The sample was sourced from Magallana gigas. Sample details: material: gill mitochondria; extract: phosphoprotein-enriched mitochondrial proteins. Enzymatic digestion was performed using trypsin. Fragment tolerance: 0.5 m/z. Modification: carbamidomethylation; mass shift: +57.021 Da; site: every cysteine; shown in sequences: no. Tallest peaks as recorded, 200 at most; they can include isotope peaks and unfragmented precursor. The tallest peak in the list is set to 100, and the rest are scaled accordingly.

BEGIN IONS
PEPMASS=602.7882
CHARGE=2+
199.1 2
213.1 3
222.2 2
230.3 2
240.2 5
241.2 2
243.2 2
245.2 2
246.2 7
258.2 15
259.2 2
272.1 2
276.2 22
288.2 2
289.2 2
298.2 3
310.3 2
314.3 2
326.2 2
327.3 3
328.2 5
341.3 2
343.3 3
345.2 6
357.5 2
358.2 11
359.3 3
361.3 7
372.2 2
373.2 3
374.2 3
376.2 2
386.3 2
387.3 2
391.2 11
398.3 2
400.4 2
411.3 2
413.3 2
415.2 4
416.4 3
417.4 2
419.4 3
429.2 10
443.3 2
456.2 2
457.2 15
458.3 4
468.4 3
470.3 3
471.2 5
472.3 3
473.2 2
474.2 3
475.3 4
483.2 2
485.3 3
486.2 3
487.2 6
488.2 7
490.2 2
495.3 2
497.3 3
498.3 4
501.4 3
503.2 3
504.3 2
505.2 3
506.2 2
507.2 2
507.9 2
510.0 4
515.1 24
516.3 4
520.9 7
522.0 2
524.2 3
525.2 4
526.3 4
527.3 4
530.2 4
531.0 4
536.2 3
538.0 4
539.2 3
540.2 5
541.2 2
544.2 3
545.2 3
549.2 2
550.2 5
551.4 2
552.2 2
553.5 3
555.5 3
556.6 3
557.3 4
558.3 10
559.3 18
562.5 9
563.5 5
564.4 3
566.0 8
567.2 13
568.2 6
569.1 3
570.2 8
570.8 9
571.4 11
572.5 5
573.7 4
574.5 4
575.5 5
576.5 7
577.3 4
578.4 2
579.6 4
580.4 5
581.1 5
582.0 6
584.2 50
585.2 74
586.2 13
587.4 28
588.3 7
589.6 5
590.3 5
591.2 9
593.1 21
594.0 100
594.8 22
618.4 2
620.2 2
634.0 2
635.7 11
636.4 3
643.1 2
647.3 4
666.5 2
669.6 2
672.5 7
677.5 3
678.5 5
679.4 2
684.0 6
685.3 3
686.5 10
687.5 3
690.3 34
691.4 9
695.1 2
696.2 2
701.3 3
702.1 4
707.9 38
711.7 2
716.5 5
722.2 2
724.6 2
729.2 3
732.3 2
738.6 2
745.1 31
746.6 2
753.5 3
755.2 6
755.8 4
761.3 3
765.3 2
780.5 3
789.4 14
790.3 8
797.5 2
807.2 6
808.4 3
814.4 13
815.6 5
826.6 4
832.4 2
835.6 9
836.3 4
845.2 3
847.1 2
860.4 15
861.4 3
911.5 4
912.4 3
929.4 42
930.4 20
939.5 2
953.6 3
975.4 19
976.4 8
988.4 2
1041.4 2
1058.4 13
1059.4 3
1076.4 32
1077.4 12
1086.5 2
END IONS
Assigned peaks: b(2)-NH3 = 213.1; b(5)^2 or y(2)-H2O = 258.2; y(2) = 276.2; b(3) = 345.2; y(3) = 391.2; b(5)-NH3 = 498.3; b(6)-H2O = 584.2; b(6)-NH3 or y(5)-H2O = 585.2; parent-H2O^2 = 594.0; y(6) = 690.3; y(6)+i = 691.4; y(7) = 789.4; y(7)+i = 790.3; b(8) = 814.4; b(8)+i = 815.6; y(8) = 860.4; y(8)+i = 861.4; b(9) = 929.4; b(9)+i = 930.4; y(9) = 975.4; y(9)+i = 976.4; b(10)-NH3 = 1041.4; b(10) = 1058.4; y(10) = 1076.4; y(10)+i = 1077.4
Proposed peptide: KTDAVSPDDEK
Confidence: 0.99
Lower-ranked matches: none
Molecular formula: C49H81N13O22 | Mass error: -0.1 ppm | Explained intensity: 39% | Cleavages seen: 8 of 10 | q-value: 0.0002